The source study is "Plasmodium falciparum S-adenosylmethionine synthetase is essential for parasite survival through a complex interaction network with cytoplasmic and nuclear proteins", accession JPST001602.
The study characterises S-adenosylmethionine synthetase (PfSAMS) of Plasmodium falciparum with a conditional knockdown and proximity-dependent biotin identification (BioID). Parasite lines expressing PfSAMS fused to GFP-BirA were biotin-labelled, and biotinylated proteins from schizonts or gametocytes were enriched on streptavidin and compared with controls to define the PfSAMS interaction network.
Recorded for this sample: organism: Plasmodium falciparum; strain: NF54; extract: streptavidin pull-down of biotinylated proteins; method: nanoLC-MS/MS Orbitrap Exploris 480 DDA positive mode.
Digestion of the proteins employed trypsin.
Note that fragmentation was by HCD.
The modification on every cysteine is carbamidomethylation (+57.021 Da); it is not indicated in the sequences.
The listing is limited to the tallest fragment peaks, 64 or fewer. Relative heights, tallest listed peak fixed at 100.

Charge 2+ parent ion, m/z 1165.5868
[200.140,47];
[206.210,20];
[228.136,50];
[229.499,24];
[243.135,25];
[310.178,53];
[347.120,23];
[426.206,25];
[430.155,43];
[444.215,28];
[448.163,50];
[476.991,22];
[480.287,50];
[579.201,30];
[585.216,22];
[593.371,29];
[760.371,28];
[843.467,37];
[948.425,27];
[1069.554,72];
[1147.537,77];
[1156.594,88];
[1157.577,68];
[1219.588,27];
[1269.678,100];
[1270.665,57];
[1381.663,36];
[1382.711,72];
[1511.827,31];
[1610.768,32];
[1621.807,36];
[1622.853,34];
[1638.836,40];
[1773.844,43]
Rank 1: WTCMIQQIISPESYLGIYK
Probability: 99%
Elemental formula: C107H164N24O30S2
Precursor error: +4.5 ppm
Residues whose order the peaks leave open: W1-C3, I5-Q7, P11-E12, S13-Y14, G16-I17, Y18-K19
Peak annotations:
310.18,y2
430.16,b3-H2O
448.16,b3
480.29,y4
579.20,b4
593.37,y5
843.47,y7
948.43,b7
1069.55,y9
1156.59,y10
1269.68,y11